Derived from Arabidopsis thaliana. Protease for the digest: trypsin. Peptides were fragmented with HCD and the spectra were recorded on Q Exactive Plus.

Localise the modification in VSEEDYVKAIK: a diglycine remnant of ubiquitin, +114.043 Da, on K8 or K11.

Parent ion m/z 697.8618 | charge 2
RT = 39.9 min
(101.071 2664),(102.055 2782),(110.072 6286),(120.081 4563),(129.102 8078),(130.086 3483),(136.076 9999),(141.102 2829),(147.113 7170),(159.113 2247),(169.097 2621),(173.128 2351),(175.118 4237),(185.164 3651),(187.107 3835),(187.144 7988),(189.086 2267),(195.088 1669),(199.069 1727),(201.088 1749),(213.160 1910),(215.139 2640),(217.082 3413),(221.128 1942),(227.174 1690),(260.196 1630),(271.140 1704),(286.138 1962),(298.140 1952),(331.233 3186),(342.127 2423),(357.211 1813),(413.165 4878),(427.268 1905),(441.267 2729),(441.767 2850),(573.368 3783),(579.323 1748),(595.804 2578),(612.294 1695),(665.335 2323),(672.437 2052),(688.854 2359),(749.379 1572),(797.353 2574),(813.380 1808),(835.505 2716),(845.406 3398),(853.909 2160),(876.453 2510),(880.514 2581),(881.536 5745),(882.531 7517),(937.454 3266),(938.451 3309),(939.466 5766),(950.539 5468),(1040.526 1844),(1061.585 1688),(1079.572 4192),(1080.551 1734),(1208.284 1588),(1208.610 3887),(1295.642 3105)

The site turns out to be K8: VSEEDYVK(+114.04)AIK. It is K8, and not K11, that fits y1 at 147.113, y2 at 260.196 and y3 at 331.233.

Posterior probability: 99%
Fragment assignments: y1 at 147.113; y2 at 260.196; y3 at 331.233; y4 at 573.368; y5 at 672.437; y6 at 835.505; y7 at 950.539; y8 at 1079.572; y9 at 1208.610; y10 at 1295.642; b2 at 187.107; y1-H2O at 129.102; y1-NH3 at 130.086; y9-H2O++ at 595.804; b2-H2O at 169.097; b3-H2O at 298.140; a2 at 159.113; prec-H2O++ at 688.854; K(+114.04)AI internal at 427.268; Imm-E at 102.055; Imm-Y at 136.076